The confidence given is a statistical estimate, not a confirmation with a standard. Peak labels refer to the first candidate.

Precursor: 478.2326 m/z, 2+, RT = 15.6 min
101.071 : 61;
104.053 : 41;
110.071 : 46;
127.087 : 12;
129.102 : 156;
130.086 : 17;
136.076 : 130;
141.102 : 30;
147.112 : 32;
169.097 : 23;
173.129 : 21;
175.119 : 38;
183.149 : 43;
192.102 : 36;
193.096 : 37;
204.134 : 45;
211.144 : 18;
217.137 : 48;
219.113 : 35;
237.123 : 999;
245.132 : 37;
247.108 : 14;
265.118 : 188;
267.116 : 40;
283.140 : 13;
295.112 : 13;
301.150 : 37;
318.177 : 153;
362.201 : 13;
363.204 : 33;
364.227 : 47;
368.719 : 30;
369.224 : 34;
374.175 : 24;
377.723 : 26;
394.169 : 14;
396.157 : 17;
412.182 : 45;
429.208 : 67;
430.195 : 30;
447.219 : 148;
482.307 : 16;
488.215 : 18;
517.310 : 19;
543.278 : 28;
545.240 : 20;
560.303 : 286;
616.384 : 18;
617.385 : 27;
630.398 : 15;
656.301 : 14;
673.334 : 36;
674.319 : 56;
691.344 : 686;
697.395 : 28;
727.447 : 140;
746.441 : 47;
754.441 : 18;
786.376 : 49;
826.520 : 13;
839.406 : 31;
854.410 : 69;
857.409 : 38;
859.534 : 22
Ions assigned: 237.123 a2+, 691.344 y6+, 560.303 y5+, 265.118 b2+, 129.102 y1-H2O+, 318.177 y3+, 447.219 y4+, 136.076 imm Y, 854.410 y7+, 429.208 y4-H2O+, 674.319 y6-NH3+, 217.137 internal-ML-CO, 204.134 y2+, 104.053 imm M, 267.116 internal-YM-CO, 301.150 y3-NH3+, 245.132 internal-ML, 673.334 y6-H2O+, 147.112 y1+, 430.195 y4-NH3+, 543.278 y5-NH3+, 374.175 internal-MLE, 488.215 internal-MLEN, 396.157 b3+, 130.086 y1-NH3+, 247.108 b2-H2O+, 295.112 internal-YM
Hits:
#1 TYMLENGK: 99%
Chemical formula: C41H66N10O14S; Calculated mass: 954.4481 Da; Precursor mass error: +2.7 ppm; Matched intensity: 74%; From protein: Redoxin domain protein (Amuc_0378, B2UNA5); Protein positions: 99-106; Measured neutral mass: 954.451 Da

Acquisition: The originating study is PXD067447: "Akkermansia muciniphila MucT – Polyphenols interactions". Taxonomy: Akkermansia muciniphila ATCC BAA-835. Recorded for this sample: strain: MucT (ATCC BAA-835); material: cells; medium: basal medium; treatment: vehicle control; time: 21 h. Protease for the digest: trypsin. MS2 spectra: HCD, acquired on Orbitrap Exploris 480.